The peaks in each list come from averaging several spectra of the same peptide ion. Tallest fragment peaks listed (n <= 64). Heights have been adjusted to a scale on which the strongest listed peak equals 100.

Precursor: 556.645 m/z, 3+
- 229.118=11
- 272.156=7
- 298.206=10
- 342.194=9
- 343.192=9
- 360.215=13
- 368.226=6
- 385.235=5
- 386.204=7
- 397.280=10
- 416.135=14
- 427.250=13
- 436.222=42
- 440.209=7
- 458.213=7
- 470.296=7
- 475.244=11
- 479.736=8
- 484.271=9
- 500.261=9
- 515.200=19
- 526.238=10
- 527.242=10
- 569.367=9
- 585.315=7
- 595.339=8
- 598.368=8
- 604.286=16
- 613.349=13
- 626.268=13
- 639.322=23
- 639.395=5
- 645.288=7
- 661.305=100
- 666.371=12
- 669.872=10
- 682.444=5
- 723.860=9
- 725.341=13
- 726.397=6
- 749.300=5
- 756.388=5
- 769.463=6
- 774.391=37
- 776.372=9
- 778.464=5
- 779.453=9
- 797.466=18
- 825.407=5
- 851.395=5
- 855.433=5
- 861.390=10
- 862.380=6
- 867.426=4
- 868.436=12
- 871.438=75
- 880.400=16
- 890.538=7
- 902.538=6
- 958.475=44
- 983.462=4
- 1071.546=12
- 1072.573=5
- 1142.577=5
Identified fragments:
y4-H2O++ 229.118
int(ALS) 272.156
b3 298.206
int(LVE) 342.194
y3-NH3 343.192
y3 360.215
b4 397.280
int(GEDN) 416.135
y8++ 436.222
y4-NH3 458.213
y4 475.244
y9++ 479.736
y5 604.286
int(PLGEDN) 626.268
y6 661.305
y7-H2O 756.388
a8 769.463
y7 774.391
b8-H2O 779.453
b8 797.466
y8 871.438
y9 958.475
y10 1071.546
y11 1142.577
Proposed peptide: ALLVEALSPLGEDNVK
Posterior probability: 0.99
Mods: none | Molecular formula: C74H126N18O25 | Backbone bonds with an ion: 11 of 15 | Order not fixed by the main ion series: A1-L3, N14-K16

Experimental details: The sample was obtained from Zea mays. Frag. method: CID.